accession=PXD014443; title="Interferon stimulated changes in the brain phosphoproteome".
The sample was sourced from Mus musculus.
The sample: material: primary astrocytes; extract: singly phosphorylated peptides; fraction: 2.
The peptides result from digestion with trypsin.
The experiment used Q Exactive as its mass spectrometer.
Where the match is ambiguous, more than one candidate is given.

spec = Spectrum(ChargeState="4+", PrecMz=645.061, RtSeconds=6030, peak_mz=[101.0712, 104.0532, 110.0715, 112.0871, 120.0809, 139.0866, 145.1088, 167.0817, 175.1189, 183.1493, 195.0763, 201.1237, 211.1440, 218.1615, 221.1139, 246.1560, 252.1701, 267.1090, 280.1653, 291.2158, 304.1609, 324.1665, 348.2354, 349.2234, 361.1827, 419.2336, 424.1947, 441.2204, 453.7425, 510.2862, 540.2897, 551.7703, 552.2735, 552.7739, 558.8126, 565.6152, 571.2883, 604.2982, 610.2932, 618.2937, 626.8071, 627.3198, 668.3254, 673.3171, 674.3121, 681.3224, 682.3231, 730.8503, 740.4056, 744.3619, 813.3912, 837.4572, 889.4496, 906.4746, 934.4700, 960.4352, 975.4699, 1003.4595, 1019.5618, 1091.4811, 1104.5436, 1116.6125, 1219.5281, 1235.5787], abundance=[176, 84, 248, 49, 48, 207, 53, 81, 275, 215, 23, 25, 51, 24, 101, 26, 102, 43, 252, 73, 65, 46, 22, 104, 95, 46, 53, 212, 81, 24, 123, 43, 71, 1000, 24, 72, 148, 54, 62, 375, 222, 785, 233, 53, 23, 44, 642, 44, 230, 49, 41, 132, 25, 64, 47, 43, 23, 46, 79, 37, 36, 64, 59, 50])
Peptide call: (itraq4)-TDSGSLRQDMQPLS(ph)PISVHER
Probability correct: 0.99
Modifications: an iTRAQ 4-plex tag on the N-terminus and phosphorylation on S14 | Molecular formula: C101[13C]3H174N32[15N]O39PS | Share of listed intensity explained: 72% | Bonds covered: 13 of 20 | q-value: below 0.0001 | Order not shown by the fragments: S3-D9, L13-S14
Fragment matches:
- b9^2, 552.7739
- y5, 627.3198
- b11^2, 682.3231
- b10^2, 618.2937
- y1, 175.1189
- imm(H), 110.0715
- y6, 740.4056
- internal PL-28, 183.1493
- y3, 441.2204
- imm(Q), 101.0712
- y7, 837.4572
- y4, 540.2897
- y3^2, 221.1139
- b2, 361.1827
- imm(M), 104.0532
- y8-98^2, 453.7425
- y9-98, 1019.5618
- y2, 304.1609
- y8-98, 906.4746
- y10-98, 1116.6125
- y5-17, 610.2932
- y3-17, 424.1947
- b11-18^2, 673.3171
- tag ion, 145.1088
- internal PL, 211.1440
- b10, 1235.5787
- imm(R-17), 112.0871
- y7^2, 419.2336
- internal SVH, 324.1665
- b12^2, 730.8503
- internal HE, 267.1090
- b9, 1104.5436
- b1, 246.1560
- internal SL, 201.1237
- y9-98^2, 510.2862
- y10-98^2, 558.8126
- a1, 218.1615